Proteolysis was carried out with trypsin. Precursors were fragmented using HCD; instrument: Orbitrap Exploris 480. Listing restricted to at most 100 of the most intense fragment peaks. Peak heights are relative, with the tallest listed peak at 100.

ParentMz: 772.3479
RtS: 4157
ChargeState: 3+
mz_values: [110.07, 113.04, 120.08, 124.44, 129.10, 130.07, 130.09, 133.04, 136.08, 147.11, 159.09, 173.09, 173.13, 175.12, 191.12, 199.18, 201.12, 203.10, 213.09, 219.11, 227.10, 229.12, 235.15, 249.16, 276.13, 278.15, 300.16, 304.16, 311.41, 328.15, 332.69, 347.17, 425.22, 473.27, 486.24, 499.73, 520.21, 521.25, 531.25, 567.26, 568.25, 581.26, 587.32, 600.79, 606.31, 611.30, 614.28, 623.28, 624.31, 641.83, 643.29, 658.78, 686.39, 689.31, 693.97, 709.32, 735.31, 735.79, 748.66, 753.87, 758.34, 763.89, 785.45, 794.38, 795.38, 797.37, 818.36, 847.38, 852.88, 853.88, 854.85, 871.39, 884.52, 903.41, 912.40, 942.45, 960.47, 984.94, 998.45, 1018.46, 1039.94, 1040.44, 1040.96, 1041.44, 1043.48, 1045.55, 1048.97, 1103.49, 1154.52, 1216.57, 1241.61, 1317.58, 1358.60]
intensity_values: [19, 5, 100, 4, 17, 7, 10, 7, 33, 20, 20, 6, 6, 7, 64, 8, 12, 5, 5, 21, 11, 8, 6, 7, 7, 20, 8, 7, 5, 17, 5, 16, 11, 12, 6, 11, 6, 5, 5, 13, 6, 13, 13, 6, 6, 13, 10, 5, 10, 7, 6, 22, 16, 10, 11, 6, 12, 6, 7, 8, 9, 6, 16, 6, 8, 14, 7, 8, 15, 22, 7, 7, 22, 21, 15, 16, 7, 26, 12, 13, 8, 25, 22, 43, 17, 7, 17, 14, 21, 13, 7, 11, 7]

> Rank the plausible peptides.
AFQYVHDHYLEDADWFMK
ID confidence: 99%
Other candidates: none

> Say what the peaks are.
y1 +K: 147.11
y2 +M: 278.15
y3 +F: 425.22
y4 +W: 611.30
y6 +AD: 797.37
y7 +D: 912.40
y8 +E: 1041.44
y9 +L: 1154.52
y10 +Y: 1317.58
y13++ +HDH: 853.88
y14++ +V: 903.41
y15++ +Y: 984.94
y16++ +Q: 1048.97
b2 +AF: 219.11
b3 +Q: 347.17
b8: 998.45
b8++: 499.73
b9++ +Y: 581.26
b14++: 852.88
y1-H2O: 129.10
y1-NH3: 130.09
y5-NH3: 709.32
y16-NH3++: 1040.44
a2: 191.12
FQ internal: 276.13
imm. H: 110.07
imm. F: 120.08
imm. Y: 136.08
imm. W: 159.09